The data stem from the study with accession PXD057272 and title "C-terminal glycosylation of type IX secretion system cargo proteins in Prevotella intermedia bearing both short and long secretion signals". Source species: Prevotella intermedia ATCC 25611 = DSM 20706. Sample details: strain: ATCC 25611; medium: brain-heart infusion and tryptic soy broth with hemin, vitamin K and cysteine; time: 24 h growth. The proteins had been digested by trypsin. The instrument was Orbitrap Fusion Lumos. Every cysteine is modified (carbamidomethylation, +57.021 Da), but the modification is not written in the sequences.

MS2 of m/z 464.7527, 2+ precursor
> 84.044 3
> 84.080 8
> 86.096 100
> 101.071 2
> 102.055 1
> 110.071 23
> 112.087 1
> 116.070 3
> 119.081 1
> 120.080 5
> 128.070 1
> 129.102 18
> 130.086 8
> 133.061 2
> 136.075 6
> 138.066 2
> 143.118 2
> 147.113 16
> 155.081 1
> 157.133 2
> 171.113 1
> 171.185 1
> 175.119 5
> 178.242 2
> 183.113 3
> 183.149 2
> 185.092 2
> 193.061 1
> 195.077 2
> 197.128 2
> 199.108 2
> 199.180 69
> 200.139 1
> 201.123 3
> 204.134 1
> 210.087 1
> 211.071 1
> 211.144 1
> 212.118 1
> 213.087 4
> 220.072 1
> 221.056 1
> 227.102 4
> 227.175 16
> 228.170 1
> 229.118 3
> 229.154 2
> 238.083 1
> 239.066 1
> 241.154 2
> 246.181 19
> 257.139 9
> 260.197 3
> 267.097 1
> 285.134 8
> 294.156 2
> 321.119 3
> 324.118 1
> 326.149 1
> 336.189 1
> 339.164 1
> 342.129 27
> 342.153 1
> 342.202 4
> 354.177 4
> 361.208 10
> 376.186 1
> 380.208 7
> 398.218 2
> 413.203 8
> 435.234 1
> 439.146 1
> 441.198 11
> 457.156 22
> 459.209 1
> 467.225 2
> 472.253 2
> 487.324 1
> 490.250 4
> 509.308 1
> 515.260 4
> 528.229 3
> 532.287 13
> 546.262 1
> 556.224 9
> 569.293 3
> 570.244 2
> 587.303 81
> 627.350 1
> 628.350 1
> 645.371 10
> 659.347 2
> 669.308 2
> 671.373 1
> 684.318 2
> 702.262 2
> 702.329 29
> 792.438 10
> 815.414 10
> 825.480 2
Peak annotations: 147.113 [y_1+ +K], 246.181 [y_2+ +V], 361.208 [y_3+ +D], 490.250 [y_4+ +E], 587.303 [y_5+ +P], 294.156 [y_5++], 702.329 [y_6+ +D], 815.414 [y_7+ +L], 227.175 [b_2+ +LL], 342.202 [b_3+ +D], 129.102 [y_1-H2O+], 130.086 [y_1-NH3+], 228.170 [y_2-H2O+], 229.154 [y_2-NH3+], 569.293 [y_5-H2O+], 684.318 [y_6-H2O+], 199.180 [a_2+], 185.092 [internal DP-CO], 199.108 [internal PE-CO], 201.123 [internal LD-CO], 213.087 [internal DP], 227.102 [internal PE], 229.118 [internal LD], 324.118 [internal DPE-H2O], 342.129 [internal DPE], 441.198 [internal PEDV], 457.156 [internal DPED], 84.044 [immonium E-H2O], 84.080 [immonium K-NH3], 86.096 [immonium L/I], 102.055 [immonium E]
Proposed peptide: LLDPEDVK
Assignment confidence: 99%
Alternatives: none
Modifications: none
Formula: C41H69N9O15
Error: -0.5 ppm
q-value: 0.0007
Residues the ladder does not order: none